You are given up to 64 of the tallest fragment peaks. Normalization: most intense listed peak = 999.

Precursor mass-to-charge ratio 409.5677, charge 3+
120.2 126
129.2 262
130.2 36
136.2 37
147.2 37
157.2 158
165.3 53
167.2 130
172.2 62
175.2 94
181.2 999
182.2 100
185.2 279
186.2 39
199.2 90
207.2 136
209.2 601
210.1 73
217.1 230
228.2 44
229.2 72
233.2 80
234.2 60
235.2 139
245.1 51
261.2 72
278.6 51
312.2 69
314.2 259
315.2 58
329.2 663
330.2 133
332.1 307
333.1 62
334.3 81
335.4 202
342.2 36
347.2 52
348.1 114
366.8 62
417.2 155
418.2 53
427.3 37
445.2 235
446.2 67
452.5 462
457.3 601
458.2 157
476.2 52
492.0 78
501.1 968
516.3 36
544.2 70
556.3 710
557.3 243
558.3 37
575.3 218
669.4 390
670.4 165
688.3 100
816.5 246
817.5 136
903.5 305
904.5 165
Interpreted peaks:
- y1, 175.2
- y3, 329.2
- y3 2+, 165.3
- y4, 457.3
- y4 2+, 229.2
- y5, 556.3
- y6, 669.4
- y6 2+, 335.4
- y7, 816.5
- y8, 903.5
- y8 2+, 452.5
- y9 2+, 501.1
- y9 3+, 334.3
- y1-H2O, 157.2
- y3-NH3, 312.2
- a2, 199.2
- immonium F, 120.2
- y4 isotope, 458.2
- y5 isotope, 557.3
- y6 isotope, 670.4
- y7 isotope, 817.5
- y8 isotope, 904.5
Peptide call: EPPSFLVKPGR, 99%
PTMs: none | Theoretical neutral mass: 1225.6819 Da | Precursor error: -0.5 ppm | Share of listed intensity explained: 52% | Bond coverage: 8 of 10 | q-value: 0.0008 | From protein: Titin (TTN, Q8WZ42) | Protein positions: 6255-6265 | Measured neutral mass: 1225.681 Da | Order taken from the database: E1-P2, P9-G10

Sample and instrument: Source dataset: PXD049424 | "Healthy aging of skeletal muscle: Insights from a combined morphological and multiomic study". The sample is from Homo sapiens. Conditions of this sample: material: skeletal muscle biopsy; clinical group: healthy (no neuromuscular disorder); extract: whole tissue protein lysate, tryptic digest. The digestion used trypsin. For these measurements the instrument was Orbitrap Fusion Lumos and fragmentation was done by HCD. The fragment scans are low resolution (about ±0.5 m/z).